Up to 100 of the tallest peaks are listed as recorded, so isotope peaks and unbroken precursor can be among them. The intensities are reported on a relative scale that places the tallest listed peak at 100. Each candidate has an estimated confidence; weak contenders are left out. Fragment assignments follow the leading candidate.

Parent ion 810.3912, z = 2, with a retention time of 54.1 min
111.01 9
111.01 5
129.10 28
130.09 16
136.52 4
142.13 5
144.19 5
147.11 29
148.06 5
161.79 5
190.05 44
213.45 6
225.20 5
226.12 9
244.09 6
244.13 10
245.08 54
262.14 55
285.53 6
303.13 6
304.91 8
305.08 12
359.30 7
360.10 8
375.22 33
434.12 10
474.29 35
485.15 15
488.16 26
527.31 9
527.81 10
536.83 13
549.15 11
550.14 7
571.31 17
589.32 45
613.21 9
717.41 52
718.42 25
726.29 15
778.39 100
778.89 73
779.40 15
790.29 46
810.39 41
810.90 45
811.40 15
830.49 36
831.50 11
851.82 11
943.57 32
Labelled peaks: 147.11: y1, 262.14: y2, 375.22: y3, 474.29: y4, 589.32: y5, 717.41: y6, 830.49: y7, 943.57: y8, 190.05: b1, 305.08: b2, 434.12: b3, 549.15: b4, 790.29: b6, 129.10: y1-H2O, 130.09: y1-NH3, 244.13: y2-H2O, 571.31: y5-H2O, 527.31: y9-H2O(2+), 527.81: y9-NH3(2+), 485.15: b4-CH4SO, 613.21: b5-CH4SO, 726.29: b6-CH4SO, 778.39: p-CH4SO(2+), 810.39: p(2+), 244.09: int. DQ, 245.08: int. DE, 360.10: int. DED, 488.16: int. DEDQ, 718.42: y6+i, 778.89: p-CH4SO(2+)+i, 779.40: p-CH4SO(2+)+2i, 810.90: p(2+)+i, 811.40: p(2+)+2i, 831.50: y7+i
Peptide: (ac)-M(ox)DEDQLIKDVLDK [0.99]
Mods: acetylation on the N-terminus and oxidation on M1 | Chemical formula: C68H114N16O27S | Error: -5.0 ppm | Intensity explained: 89% | Protein: Intraflagellar transport-associated protein (IFTAP, Q86VG3) | Protein's organism: Homo sapiens

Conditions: Organism(s): Homo sapiens. Fragmentation was carried out by HCD.